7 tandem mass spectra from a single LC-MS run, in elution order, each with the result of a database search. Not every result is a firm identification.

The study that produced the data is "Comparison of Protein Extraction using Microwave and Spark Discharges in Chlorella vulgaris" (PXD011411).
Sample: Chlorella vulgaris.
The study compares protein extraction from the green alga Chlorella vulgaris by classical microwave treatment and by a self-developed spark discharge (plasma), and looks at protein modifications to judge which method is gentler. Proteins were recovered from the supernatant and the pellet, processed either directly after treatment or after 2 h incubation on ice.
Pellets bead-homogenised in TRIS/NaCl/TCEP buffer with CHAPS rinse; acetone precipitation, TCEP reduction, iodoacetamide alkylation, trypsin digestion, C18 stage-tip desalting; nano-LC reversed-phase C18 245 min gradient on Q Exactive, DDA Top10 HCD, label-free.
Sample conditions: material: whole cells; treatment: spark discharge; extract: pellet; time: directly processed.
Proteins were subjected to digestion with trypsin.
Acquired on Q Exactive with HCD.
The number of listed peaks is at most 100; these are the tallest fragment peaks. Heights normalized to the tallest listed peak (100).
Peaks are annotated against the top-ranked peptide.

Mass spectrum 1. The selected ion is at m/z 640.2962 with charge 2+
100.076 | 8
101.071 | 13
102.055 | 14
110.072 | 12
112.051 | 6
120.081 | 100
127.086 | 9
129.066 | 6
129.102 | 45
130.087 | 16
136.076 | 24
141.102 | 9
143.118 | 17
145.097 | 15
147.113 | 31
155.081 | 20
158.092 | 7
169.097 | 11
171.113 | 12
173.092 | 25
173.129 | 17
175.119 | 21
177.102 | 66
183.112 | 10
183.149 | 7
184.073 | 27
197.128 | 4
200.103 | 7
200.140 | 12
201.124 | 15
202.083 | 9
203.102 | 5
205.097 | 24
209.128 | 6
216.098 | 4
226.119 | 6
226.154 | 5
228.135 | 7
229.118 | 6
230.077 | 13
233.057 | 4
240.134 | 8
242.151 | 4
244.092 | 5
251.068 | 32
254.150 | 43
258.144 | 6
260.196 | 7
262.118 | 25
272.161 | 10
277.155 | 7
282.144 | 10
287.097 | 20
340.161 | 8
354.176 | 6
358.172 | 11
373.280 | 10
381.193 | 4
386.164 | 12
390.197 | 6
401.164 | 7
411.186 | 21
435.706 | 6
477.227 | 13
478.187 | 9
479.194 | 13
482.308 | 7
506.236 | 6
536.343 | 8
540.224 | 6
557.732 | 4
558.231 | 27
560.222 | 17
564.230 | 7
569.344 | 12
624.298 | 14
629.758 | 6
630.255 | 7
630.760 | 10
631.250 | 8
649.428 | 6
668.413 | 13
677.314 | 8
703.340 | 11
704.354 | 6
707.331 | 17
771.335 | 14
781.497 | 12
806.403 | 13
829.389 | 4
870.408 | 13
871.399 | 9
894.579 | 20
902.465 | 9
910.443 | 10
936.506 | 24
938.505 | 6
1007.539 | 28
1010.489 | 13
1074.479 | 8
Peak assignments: 147.113 is y1 +K; 390.197 is y3 +NE; 477.227 is y4 +S; 624.298 is y5 +F; 771.335 is y6 +M(ox); 870.408 is y7 +V; 435.706 is y7++; 1074.479 is y9 +GF; 205.097 is b2 +GF; 262.118 is b3 +G; 129.102 is y1-H2O; 130.087 is y1-NH3; 258.144 is y2-H2O; 707.331 is y6-CH4SO; 806.403 is y7-CH4SO; 1010.489 is y9-CH4SO; 177.102 is a2; 102.055 is Imm-E; 120.081 is Imm-F
Likeliest peptide: GFGFVM(ox)FSNEK isolated at M+1
Probability correct: 99%
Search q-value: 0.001
Measured neutral mass: 1278.578 Da (M+1 peak)

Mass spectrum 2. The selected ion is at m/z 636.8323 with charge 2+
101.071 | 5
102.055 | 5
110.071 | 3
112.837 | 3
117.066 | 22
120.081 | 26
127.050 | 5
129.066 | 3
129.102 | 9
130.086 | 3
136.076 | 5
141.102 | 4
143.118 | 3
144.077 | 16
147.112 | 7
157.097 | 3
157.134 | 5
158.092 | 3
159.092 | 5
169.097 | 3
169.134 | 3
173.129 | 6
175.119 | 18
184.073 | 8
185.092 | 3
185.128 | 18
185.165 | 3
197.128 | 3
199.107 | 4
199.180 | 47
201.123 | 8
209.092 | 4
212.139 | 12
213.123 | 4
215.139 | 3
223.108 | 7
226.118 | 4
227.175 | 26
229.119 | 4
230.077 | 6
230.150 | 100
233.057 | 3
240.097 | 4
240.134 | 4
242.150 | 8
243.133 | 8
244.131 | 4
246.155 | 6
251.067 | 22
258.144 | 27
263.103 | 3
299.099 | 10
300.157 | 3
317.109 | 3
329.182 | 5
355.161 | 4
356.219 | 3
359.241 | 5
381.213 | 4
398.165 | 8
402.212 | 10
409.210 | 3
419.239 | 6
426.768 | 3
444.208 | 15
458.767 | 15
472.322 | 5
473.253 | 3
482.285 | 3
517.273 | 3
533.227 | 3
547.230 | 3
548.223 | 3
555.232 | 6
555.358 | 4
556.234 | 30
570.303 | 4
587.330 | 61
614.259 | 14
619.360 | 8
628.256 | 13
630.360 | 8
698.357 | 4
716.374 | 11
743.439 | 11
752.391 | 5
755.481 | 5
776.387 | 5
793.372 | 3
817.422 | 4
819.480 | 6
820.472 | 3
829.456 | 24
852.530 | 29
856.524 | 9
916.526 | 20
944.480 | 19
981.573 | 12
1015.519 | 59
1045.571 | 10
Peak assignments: 175.119 is y1 +R; 419.239 is y3 +PF; 587.330 is y5 +PA; 716.374 is y6 +E; 829.456 is y7 +L; 944.480 is y8 +D; 1015.519 is y9 +A; 258.144 is b2 +(cam)-SI; 329.182 is b3 +A; 444.208 is b4 +D; 158.092 is y1-NH3; 402.212 is y3-NH3; 473.253 is y4-NH3; 570.303 is y5-NH3; 698.357 is y6-H2O; 240.134 is b2-H2O; 117.066 is a1; 230.150 is a2; 141.102 is int PA-CO; 157.134 is int IA-CO; 169.097 is int PA; 185.128 is int IA; 201.123 is int DL-CO; 215.139 is int LE-CO; 229.119 is int DL; 243.133 is int LE; 300.157 is int IAD; 102.055 is Imm-E; 120.081 is Imm-F
Likeliest peptide: (cam)-SIADLEPAPFR
Probability correct: 70%
Measured neutral mass: 1271.650 Da

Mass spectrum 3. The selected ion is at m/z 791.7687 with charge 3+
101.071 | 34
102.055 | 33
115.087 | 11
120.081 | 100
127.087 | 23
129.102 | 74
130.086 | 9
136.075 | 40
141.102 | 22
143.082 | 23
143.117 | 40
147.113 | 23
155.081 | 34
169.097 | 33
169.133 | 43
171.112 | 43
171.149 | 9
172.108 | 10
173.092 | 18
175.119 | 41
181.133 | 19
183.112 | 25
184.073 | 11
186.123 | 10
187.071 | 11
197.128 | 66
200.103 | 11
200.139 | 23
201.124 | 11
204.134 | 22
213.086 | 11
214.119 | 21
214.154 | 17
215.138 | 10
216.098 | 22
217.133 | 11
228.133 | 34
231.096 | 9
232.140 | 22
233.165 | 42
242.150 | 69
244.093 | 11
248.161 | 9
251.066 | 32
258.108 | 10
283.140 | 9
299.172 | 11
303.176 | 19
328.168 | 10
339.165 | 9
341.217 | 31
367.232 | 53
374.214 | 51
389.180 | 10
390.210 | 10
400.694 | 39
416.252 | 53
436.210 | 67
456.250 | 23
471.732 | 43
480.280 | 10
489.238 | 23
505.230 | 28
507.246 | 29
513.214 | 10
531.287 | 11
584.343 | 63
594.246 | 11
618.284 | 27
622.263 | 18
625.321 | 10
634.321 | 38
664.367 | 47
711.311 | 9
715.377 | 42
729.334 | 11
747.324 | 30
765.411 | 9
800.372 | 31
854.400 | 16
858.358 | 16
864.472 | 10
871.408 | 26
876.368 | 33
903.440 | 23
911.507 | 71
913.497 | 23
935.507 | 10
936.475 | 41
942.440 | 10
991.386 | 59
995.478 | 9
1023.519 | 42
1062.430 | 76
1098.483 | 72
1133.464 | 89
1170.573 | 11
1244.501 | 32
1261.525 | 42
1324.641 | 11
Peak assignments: 147.113 is y1 +K; 248.161 is y2 +T; 416.252 is y4 +PA; 584.343 is y6 +PA; 715.377 is y7 +M; 911.507 is y9 +PV; 456.250 is y9++; 143.082 is b2 +AA; 242.150 is b3 +V; 341.217 is b4 +V; 129.102 is y1-H2O; 130.086 is y1-NH3; 115.087 is a2; 214.154 is a3; 102.055 is Imm-E
Likeliest peptide: AAVVADPKPVLEEAAPVMPAPATK isolated at M+1
Probability correct: 90%
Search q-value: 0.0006
Measured neutral mass: 2372.284 Da (M+1 peak)

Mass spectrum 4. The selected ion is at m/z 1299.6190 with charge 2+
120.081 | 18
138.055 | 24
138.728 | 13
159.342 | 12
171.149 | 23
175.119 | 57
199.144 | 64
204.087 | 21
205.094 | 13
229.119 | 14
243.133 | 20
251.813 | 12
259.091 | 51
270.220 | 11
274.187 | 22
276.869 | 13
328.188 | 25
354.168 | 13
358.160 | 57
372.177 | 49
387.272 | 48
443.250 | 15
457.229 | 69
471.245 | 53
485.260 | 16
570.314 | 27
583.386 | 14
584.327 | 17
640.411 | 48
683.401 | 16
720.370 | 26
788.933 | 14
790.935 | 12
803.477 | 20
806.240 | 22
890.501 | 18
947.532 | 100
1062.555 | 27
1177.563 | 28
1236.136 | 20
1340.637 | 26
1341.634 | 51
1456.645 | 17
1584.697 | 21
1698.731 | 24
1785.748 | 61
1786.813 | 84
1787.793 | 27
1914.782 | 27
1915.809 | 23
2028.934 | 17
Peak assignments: 175.119 is y1 +R; 274.187 is y2 +V; 387.272 is y3 +L; 583.386 is y5 +PV; 640.411 is y6 +G; 803.477 is y7 +Y; 890.501 is y8 +S; 947.532 is y9 +G; 1062.555 is y10 +D; 1177.563 is y11 +D; 1340.637 is y12 +Y; 1584.697 is y14 +ED; 1698.731 is y15 +N; 199.144 is b2 +VV; 328.188 is b3 +E; 457.229 is b4 +E; 570.314 is b5 +L; 683.401 is b6 +L; 171.149 is a2; 229.119 is int VE; 243.133 is int EL; 259.091 is int EE; 354.168 is int EEL-H2O; 358.160 is int VEE; 372.177 is int EEL; 443.250 is int LLES; 471.245 is int VEEL; 485.260 is int EELL; 1341.634 is y12 M+1
Likeliest peptide: VVEELLESNEDYDDGSYGPVLVR isolated at M+1
Probability correct: 95%
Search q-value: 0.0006
Measured neutral mass: 2597.223 Da (M+1 peak)

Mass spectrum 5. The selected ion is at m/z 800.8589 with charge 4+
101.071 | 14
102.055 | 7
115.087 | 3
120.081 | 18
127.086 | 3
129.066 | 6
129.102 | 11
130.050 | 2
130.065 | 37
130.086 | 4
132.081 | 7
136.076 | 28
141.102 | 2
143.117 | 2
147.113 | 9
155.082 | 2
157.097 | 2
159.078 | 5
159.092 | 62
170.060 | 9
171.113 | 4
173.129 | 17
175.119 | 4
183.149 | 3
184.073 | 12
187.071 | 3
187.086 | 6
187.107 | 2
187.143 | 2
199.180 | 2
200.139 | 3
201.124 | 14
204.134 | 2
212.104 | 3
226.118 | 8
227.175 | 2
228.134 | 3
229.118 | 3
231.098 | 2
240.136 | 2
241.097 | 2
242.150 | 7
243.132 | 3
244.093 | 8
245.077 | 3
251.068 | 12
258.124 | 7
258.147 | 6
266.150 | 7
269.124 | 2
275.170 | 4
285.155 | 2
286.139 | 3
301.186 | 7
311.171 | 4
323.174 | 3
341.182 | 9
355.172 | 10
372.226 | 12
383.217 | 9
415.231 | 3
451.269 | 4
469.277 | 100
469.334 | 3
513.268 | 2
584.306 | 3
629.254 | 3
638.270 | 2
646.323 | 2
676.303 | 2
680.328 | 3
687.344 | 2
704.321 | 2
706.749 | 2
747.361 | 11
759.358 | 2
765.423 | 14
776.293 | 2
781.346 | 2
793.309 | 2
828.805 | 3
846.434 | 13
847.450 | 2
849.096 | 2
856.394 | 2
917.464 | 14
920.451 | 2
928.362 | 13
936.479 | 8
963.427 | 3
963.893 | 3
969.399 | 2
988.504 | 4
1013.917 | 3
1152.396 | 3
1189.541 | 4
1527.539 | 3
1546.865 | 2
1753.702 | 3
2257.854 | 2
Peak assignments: 147.113 is y1 +K; 275.170 is y2 +Q; 372.226 is y3 +P; 469.277 is y4 +P; 584.306 is y5 +D; 747.361 is y6 +Y; 846.434 is y7 +V; 917.464 is y8 +A; 988.504 is y9 +A; 201.124 is b2 +SL; 704.321 is b6; 928.362 is b16++; 129.102 is y1-H2O; 130.086 is y1-NH3; 258.147 is y2-NH3; 311.171 is b3-H2O; 969.399 is b17-NH3++; 173.129 is a2; 301.186 is a3; 143.117 is int VA-CO; 159.078 is int GE-CO; 171.113 is int VA; 187.071 is int GE; 226.118 is int PQ; 229.118 is int LD; 242.150 is int LQ; 244.093 is int QD; 245.077 is int DE; 258.124 is int AW; 286.139 is int DVA; 101.071 is Imm-Q; 102.055 is Imm-E; 136.076 is Imm-Y; 159.092 is Imm-W
Likeliest peptide: SLQDM(ox)LDEDGRDYGEDVAWAAVYDPPQK isolated at M+1
Probability correct: 90%
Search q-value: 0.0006
Measured neutral mass: 3199.406 Da (M+1 peak)

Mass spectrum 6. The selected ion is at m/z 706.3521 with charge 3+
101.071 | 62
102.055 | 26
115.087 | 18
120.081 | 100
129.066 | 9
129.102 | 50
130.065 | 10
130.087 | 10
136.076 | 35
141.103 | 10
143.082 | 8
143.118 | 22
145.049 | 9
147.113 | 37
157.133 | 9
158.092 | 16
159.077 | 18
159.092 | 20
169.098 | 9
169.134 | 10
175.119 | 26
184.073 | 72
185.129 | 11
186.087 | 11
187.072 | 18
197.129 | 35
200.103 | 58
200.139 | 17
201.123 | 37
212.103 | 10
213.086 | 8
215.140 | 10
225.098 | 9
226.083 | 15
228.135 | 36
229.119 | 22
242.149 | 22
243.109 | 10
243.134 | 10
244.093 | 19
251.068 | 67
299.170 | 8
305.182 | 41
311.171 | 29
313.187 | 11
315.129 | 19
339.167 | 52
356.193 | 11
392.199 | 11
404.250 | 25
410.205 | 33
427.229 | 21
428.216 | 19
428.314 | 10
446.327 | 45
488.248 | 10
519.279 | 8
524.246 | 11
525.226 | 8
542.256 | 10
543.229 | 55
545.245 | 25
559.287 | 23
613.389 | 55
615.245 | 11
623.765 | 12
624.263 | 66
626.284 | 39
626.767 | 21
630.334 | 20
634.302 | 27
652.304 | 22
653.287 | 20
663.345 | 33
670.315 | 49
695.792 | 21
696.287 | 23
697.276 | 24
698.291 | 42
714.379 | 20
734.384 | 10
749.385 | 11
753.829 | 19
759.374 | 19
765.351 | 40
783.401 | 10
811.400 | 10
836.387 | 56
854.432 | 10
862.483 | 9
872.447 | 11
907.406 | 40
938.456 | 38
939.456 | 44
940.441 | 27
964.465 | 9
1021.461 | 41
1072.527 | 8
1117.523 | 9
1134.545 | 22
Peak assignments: 147.113 is y1 +K; 305.182 is y3 +SA; 404.250 is y4 +V; 519.279 is y5 +D; 634.302 is y6 +D; 765.351 is y7 +M; 836.387 is y8 +A; 1021.461 is y10 +NA; 1134.545 is y11 +L; 243.109 is b2 +QN; 356.193 is b3 +L; 427.229 is b4 +A; 542.256 is b5 +D; 670.315 is b6 +Q; 783.401 is b7 +I; 854.432 is b8 +A; 129.102 is y1-H2O; 130.087 is y1-NH3; 200.139 is y2-H2O; 201.123 is y2-NH3; 1117.523 is y11-NH3; 225.098 is b2-H2O; 226.083 is b2-NH3; 339.167 is b3-NH3; 410.205 is b4-NH3; 524.246 is b5-H2O; 525.226 is b5-NH3; 652.304 is b6-H2O; 653.287 is b6-NH3; 101.071 is a1; 299.170 is int NLA; 313.187 is int QIA; 315.129 is int ADQ; 428.216 is int LADQ
Likeliest peptide: QNLADQIAQLNAAMDDVSAK isolated at M+1
Probability correct: 99%
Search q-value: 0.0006
Measured neutral mass: 2116.034 Da (M+1 peak)

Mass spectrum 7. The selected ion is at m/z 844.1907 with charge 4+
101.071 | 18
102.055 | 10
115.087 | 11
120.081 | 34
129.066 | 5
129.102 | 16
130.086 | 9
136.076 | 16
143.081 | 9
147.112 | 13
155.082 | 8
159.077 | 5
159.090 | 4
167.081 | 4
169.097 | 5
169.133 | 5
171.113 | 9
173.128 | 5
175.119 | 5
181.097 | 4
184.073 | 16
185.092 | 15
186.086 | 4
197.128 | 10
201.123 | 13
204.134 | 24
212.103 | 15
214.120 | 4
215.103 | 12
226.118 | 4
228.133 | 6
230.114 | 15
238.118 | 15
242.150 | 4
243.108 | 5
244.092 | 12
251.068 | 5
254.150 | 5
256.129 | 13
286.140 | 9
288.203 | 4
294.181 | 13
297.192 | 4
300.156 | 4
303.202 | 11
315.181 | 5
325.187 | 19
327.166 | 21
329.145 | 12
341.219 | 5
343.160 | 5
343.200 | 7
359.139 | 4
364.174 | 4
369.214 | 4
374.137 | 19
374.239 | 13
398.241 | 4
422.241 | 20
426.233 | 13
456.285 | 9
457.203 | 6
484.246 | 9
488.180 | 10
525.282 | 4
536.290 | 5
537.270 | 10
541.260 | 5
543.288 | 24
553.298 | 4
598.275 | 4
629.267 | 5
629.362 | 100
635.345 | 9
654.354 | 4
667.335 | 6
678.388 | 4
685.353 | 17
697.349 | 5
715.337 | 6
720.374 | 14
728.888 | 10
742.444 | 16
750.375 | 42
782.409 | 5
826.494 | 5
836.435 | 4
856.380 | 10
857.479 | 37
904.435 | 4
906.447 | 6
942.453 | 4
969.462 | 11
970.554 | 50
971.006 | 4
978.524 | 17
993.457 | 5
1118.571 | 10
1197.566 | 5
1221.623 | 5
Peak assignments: 147.112 is y1 +K; 204.134 is y2 +G; 303.202 is y3 +V; 374.239 is y4 +A; 629.362 is y7 +PSA; 315.181 is y7++; 742.444 is y8 +I; 857.479 is y9 +D; 970.554 is y10 +L; 728.888 is y14++; 143.081 is b2 +AA; 230.114 is b3 +S; 343.200 is b4 +L; 456.285 is b5 +L; 685.353 is b7 +ND; 782.409 is b8 +P; 978.524 is b10 +PV; 129.102 is y1-H2O; 130.086 is y1-NH3; 720.374 is y14-NH3++; 212.103 is b3-H2O; 325.187 is b4-H2O; 553.298 is b6-NH3; 667.335 is b7-H2O; 115.087 is a2; 214.120 is int GGV; 228.133 is int GLG; 238.118 is int PTG-H2O; 242.150 is int AAV; 243.108 is int QGG; 256.129 is int PTG; 294.181 is int PPV; 327.166 is int PSAA; 329.145 is int GGVD; 341.219 is int LLN; 343.160 is int LND; 359.139 is int GGPM(ox); 369.214 is int PTGL; 374.137 is int PM(ox)E; 422.241 is int PPVQ; 426.233 is int PTGLG; 715.337 is int PM(ox)EILD; 101.071 is Imm-Q; 102.055 is Imm-E
Likeliest peptide: AASLLNDPPVQGGVDPTGLGGPM(ox)EILDIPSAAVGK isolated at M+1
Probability correct: 85%
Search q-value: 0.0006
Measured neutral mass: 3372.734 Da (M+1 peak)